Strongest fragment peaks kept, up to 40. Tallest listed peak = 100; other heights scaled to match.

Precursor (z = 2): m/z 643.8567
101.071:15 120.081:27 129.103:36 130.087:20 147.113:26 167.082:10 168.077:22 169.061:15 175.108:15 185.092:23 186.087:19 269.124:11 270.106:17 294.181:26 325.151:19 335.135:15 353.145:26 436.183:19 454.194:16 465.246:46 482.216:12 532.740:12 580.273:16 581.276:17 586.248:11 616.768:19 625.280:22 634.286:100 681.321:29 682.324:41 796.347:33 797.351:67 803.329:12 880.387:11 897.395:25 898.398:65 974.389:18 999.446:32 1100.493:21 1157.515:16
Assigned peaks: y1-H2O (129.103), y1 (147.113), y1-NH3 (130.087), Q immonium (101.071)
Candidate sequences:
#1 KAEIAQQVSNAK [60%]
Neutral mass: 1285.699 Da
Likely interfering peptide: QGTTTDTDGNFK (2+, m/z 642.79): b2 (186.087), y2 (294.181), y4 (465.246), y5 (580.273), y6 (681.321), y7 (796.347), y8 (897.395)

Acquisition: Organism(s): Segatella baroniae B14. Conditions of this sample: strain: B14; material: cells; medium: M2-B. Digested with trypsin. MS2 spectra: HCD, acquired on Q Exactive HF.